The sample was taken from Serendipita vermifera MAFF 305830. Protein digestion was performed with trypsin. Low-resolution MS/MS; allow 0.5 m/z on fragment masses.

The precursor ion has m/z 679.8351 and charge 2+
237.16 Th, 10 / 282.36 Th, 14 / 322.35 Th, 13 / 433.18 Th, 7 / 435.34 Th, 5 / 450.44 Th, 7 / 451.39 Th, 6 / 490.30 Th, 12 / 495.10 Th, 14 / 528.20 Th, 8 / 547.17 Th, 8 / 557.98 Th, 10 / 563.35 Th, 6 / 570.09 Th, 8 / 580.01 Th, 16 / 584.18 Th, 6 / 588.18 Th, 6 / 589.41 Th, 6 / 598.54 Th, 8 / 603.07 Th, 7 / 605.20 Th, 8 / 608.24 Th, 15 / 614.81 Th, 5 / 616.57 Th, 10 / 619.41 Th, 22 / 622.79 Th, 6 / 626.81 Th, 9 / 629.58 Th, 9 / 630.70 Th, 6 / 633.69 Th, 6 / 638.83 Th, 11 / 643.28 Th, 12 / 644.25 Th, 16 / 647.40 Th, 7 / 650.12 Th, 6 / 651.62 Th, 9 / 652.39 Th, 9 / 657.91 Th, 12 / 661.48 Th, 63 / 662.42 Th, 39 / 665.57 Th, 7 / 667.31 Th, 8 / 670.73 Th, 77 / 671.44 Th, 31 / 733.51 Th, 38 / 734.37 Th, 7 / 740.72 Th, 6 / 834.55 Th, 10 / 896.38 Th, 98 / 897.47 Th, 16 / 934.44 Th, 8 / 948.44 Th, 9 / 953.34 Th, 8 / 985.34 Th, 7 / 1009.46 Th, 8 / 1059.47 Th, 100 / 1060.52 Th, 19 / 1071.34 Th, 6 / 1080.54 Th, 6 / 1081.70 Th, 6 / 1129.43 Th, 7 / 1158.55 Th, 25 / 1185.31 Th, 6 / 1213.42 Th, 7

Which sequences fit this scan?
- ISVYYNETGANK: secure, 99%

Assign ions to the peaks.
435.34: a4
490.30: y5
580.01: y10^2
608.24: b5-H2O
619.41: y6
670.73: precursor-H2O^2
733.51: y7
734.37: y7 isotope
896.38: y8
897.47: y8 isotope
1009.46: b9-H2O
1059.47: y9
1060.52: y9 isotope
1080.54: b10-H2O
1158.55: y10

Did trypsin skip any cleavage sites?
No missed cleavages.

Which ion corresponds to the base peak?
Peak m/z 1059.47 -> y9: the last 9 residues (YYNETGANK), charge 1+.

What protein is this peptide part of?
RING-type domain-containing protein (M408DRAFT_7141, A0A0C3BGR3), residues 539 to 550.

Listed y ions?
y5, y6, y7, y8, y9 and y10.